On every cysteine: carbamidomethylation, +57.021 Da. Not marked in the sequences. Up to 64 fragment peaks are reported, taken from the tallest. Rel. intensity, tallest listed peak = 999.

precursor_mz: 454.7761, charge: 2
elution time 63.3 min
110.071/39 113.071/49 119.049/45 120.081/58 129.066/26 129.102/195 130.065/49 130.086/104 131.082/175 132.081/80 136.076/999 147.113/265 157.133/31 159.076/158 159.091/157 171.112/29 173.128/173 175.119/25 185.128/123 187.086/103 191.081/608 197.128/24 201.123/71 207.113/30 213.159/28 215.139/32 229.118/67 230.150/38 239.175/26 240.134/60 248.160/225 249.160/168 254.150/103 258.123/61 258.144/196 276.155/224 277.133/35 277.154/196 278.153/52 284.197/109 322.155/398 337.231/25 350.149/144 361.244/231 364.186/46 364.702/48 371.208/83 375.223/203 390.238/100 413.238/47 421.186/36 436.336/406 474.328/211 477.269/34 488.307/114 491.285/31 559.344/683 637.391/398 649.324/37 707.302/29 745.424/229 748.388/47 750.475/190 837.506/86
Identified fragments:
  147.113 y1+
  248.160 y2+
  361.244 y3+
  474.328 y4+
  637.391 y5+
  750.475 y6+
  837.506 y7+
  159.076 b2+
  129.102 y1-H2O+
  130.086 y1-NH3+
  230.150 y2-H2O+
  254.150 b3-H2O+
  131.082 a2+
  364.186 internal SLY
  390.238 internal LYI
  477.269 internal SLYI
  491.285 internal YILT
  136.076 imm(Y)
Peptide candidates: {"ASLYILTK": "99%"}
Modifications: none; Precursor mass error: -0.2 ppm; Cleavages seen: 7 of 7; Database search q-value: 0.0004; Species: Phaffia rhodozyma; Stretches of unproven order: none
Further peaks fit a co-eluting peptide: YWALVEK/2 at m/z 454.75, with y2+ 276.155, b2+ 350.149, y3+ 375.223, b3+ 421.186, y4+ 488.307, y5+ 559.344, y6+ 745.424

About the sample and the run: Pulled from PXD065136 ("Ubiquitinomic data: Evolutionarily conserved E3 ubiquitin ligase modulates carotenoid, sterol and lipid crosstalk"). The sample material stems from Phaffia rhodozyma. Experimental condition: strain: CBS 6938; material: cells; time: 12 h culture; extract: K-ε-GG ubiquitin remnant peptide enrichment. Digestion was done with trypsin. Instrument and fragmentation method: Q Exactive HF-X, HCD.